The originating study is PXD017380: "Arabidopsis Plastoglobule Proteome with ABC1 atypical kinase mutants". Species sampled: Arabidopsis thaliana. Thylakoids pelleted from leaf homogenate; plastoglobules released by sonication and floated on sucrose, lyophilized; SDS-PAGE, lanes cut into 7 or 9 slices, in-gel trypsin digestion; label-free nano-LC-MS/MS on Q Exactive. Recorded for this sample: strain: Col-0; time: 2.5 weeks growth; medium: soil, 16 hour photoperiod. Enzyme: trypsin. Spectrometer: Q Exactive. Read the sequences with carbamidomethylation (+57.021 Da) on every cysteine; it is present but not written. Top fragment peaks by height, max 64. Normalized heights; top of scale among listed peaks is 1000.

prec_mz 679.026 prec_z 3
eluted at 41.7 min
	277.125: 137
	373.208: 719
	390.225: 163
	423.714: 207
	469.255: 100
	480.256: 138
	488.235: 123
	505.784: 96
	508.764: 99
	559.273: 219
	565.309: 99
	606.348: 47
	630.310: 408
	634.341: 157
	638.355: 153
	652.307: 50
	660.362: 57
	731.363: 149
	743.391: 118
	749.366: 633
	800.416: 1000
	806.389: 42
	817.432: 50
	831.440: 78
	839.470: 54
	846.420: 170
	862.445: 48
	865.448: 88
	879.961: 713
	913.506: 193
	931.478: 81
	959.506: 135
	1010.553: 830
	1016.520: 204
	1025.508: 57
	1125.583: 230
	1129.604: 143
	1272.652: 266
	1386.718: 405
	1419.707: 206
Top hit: LYPGGKFFDPLGLAADPEK
Certainty: confident
PTMs: none | Monoisotopic mass: 2034.0462 Da | Matched intensity: 59% | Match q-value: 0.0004 | Precursor neutral mass: 2034.056 Da | Order taken from the database: L1-Y2, G4-K6, P17-K19
Assigned peaks: 373.208 [y3], 488.235 [y4], 505.784 [y10²⁺], 559.273 [y5], 630.310 [y6], 743.391 [y7], 800.416 [y8], 831.440 [y16²⁺], 879.961 [y17²⁺], 913.506 [y9], 1010.553 [y10], 1025.508 [b9], 1125.583 [y11], 1272.652 [y12], 1419.707 [y13]